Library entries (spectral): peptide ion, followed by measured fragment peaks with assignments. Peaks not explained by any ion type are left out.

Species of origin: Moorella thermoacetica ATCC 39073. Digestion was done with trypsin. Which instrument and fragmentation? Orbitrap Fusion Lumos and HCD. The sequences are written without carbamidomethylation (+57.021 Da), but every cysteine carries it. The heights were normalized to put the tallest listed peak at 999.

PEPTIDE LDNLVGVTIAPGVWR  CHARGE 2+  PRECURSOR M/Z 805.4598
175.119 112 y1
200.140 74 int. NL-CO
201.124 36 a2
228.135 54 int. NL
229.118 79 b2
230.077 49 int. DN
254.149 28 int. PGV
327.203 42 int. NLV
343.161 394 b3
344.172 34 y2-NH3
428.250 132 a4
456.246 119 b4
597.317 86 y5-NH3
614.342 211 y5
668.354 45 y6-NH3
685.378 205 y6
798.464 143 y7
899.510 480 y8
998.577 123 y9
1055.600 999 y10
1154.671 432 y11
1267.748 31 y12
Match confidence: high

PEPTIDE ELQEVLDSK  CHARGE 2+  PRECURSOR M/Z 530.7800
129.102 164 y1-H2O
130.087 62 y1-NH3
147.113 155 y1
185.165 67 int. VL-CO
201.123 57 int. EV-CO
213.160 142 int. VL
215.139 837 a2
216.134 119 y2-H2O
225.123 279 b2-H2O
229.118 103 int. EV
234.145 999 y2
242.150 118 int. LQ
243.133 94 b2
258.109 282 int. QE
331.162 70 y3-H2O
349.172 569 y3
353.182 516 b3-H2O
357.177 88 int. QEV
400.711 270 y7-H2O^2
444.247 72 y4-H2O
462.256 708 y4
482.224 247 b4-H2O
561.324 558 y5
672.356 211 y6-H2O
690.367 756 y6
800.416 148 y7-H2O
801.399 520 y7-NH3
818.426 384 y7
Match confidence: high

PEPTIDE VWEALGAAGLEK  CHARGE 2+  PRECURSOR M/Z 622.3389
129.102 70 y1-H2O
147.113 72 y1
159.092 158 imm W
242.150 128 int. ALG
258.162 436 a2
276.155 85 y2
286.156 563 b2
316.129 129 int. WE
387.165 124 int. WEA
415.199 188 b3
446.262 215 y4
486.235 109 b4
517.299 181 y5
588.337 104 y6
645.358 738 y7
758.442 404 y8
829.478 631 y9
940.512 185 y10-H2O
958.522 999 y10
1144.600 77 y11
Match confidence: high

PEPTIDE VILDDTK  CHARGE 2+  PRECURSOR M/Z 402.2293
129.103 360 y1-H2O
130.087 202 y1-NH3
147.113 407 y1
185.165 940 a2
248.161 671 y2
363.189 236 y3
478.216 280 y4
591.300 999 y5
Match confidence: high

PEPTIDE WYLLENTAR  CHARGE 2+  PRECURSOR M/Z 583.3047
136.076 333 imm Y
159.092 270 imm W
175.120 209 y1
322.155 480 a2
350.149 223 b2
461.248 149 y4
590.290 288 y5
703.374 537 y6
816.458 999 y7
979.521 422 y8
Match confidence: high

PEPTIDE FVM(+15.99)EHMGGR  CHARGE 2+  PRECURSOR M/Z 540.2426
110.072 999 imm H
120.081 408 imm F
175.119 605 y1
219.149 701 a2
289.160 207 y3
385.171 203 y7-CH4SO^2
417.170 213 y7^2
420.198 197 y4
557.261 305 y5
686.304 304 y6
769.341 782 y7-CH4SO
833.345 260 y7
Match confidence: high